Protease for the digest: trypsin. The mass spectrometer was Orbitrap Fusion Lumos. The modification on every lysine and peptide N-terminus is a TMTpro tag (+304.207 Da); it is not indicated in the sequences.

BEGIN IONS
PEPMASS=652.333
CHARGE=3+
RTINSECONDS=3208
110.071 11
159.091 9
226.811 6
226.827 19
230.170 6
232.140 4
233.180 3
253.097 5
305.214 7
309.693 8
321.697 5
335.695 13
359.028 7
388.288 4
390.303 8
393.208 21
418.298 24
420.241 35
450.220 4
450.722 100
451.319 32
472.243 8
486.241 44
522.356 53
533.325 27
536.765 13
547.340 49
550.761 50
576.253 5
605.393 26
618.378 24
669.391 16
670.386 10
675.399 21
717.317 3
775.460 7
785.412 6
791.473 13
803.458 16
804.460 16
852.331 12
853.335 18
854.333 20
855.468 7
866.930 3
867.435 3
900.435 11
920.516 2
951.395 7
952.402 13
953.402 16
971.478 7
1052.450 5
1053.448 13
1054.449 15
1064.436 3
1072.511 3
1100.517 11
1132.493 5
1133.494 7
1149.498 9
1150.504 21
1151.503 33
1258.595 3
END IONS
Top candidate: DLHDDAEWM[+15.9949]AK
Assignment confidence: almost certain, 99%
Modifications: oxidation on M9
Molecular formula: C73[13C]14H133N17[15N]4O27S
Explained intensity: 52%
Order not shown by the fragments: none
Peak assignments: 110.071 Imm-H; 159.091 Imm-W; 305.214 intact tag; 335.695 b3(2+); 393.208 b4(2+); 420.241 b1; 450.722 b5(2+); 451.319 y1; 486.241 b6(2+); 522.356 y2; 533.325 b2; 550.761 b7(2+); 605.393 y3-64; 669.391 y3; 670.386 b3; 717.317 b9(2+); 785.412 b4; 791.473 y4-64; 855.468 y4; 900.435 b5; 920.516 y5-64; 971.478 b6; 1100.517 b7